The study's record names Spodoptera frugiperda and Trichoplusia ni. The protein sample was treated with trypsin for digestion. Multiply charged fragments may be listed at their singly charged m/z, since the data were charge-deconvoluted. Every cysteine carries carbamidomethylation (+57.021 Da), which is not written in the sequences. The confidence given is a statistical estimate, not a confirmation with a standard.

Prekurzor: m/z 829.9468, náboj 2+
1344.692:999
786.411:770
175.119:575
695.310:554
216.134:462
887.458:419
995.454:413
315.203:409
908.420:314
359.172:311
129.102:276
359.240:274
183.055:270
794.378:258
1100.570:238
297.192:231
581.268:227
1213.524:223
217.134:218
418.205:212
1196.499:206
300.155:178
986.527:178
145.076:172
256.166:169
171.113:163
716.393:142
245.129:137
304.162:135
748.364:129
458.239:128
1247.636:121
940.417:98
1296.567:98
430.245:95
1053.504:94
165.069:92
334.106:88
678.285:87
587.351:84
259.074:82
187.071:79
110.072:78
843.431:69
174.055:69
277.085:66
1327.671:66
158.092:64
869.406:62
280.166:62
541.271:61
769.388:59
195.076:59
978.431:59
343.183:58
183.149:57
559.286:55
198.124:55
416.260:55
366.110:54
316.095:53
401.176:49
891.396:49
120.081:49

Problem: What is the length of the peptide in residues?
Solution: 15 amino acid residues.

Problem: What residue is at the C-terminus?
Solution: Arginine, R.

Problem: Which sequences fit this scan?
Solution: SKVPFNVTPGSEQIR (confident)

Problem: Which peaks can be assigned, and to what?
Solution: {"120.081": "immonium F", "158.092": "y1-NH3", "175.119": "y1", "198.124": "b2-H2O", "216.134": "b2", "217.134": "internal-PF-CO", "245.129": "internal-PF", "297.192": "b3-H2O", "315.203": "b3", "359.172": "internal-PFN", "416.260": "y3", "458.239": "internal-VPFN", "559.286": "internal-PFNVT", "769.388": "y7-NH3", "786.411": "y7", "887.458": "y8", "986.527": "y9", "1100.570": "y10", "1247.636": "y11", "1327.671": "y12-NH3", "1344.692": "y12"}

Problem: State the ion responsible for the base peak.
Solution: Peak at m/z 1344.692, assigned y12: the last 12 residues (PFNVTPGSEQIR), charge 1+.

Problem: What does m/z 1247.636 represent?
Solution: The ion at m/z 1247.636 is y11, corresponding to the last 11 residues (FNVTPGSEQIR), charge 1+.

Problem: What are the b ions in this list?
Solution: b2 and b3.